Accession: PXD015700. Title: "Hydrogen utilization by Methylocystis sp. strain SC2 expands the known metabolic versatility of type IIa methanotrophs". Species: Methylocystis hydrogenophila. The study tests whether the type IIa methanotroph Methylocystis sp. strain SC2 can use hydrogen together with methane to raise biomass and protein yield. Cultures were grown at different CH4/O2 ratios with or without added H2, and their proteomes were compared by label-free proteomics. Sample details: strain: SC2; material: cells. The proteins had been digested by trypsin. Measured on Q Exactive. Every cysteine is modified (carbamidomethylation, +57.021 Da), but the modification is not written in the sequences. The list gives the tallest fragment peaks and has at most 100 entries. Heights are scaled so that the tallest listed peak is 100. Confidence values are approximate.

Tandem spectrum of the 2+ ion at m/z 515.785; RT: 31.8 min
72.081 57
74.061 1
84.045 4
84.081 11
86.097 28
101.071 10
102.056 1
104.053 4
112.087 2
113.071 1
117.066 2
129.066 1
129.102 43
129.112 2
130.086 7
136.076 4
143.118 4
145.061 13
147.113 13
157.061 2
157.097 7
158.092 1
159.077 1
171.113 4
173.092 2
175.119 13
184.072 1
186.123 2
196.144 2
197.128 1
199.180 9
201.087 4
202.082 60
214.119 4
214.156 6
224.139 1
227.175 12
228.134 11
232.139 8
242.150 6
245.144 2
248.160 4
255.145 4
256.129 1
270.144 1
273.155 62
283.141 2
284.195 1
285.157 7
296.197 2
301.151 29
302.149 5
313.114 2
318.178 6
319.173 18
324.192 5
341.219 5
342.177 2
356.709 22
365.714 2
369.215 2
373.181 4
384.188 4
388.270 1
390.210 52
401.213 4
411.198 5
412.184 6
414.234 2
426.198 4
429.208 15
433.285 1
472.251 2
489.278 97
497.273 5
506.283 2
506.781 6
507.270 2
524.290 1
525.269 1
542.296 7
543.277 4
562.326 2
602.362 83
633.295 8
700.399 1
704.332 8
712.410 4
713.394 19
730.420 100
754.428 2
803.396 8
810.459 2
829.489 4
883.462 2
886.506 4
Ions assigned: 175.119 [y1 +R] | 232.139 [y2 +G] | 319.173 [y3 +S] | 390.210 [y4 +A] | 489.278 [y5 +V] | 245.144 [y5(2+)] | 602.362 [y6 +I] | 730.420 [y7 +Q] | 365.714 [y7(2+)] | 829.489 [y8 +V] | 886.506 [y9 +G] | 145.061 [b2 +SG] | 202.082 [b3 +G] | 301.151 [b4 +V] | 429.208 [b5 +Q] | 542.296 [b6 +I] | 158.092 [y1-NH3] | 302.149 [y3-NH3] | 373.181 [y4-NH3] | 472.251 [y5-NH3] | 713.394 [y7-NH3] | 356.709 [y7-H2O(2+)] | 184.072 [b3-H2O] | 283.141 [b4-H2O] | 411.198 [b5-H2O] | 412.184 [b5-NH3] | 525.269 [b6-NH3] | 117.066 [a2] | 273.155 [a4] | 401.213 [a5] | 506.781 [precursor-H2O(2+)] | 507.270 [precursor-NH3(2+)] | 129.102 [int(GV-CO)] | 143.118 [int(VA-CO)] | 157.097 [int(GV)] | 159.077 [int(AS)] | 171.113 [int(VA)] | 214.119 [int(GGV)] | 214.156 [int(QI-CO)] | 228.134 [int(VQ)] | 242.150 [int(QI)] | 284.195 [int(IVA)] | 285.157 [int(GVQ)] | 341.219 [int(VQI)] | 342.177 [int(GGVQ)] | 72.081 [V immonium] | 84.045 [Q-NH3 immonium] | 86.097 [L/I immonium] | 101.071 [Q immonium] | 112.087 [R-NH3 immonium] | 129.112 [R immonium]
Putative peptide: SGGVQIVASGR (confidence 99%)
Chemical formula: C42H75N15O15
Calculated monoisotopic mass: 1029.5567 Da
Share of listed intensity explained: 84%
Backbone bonds with an ion: 9 of 10
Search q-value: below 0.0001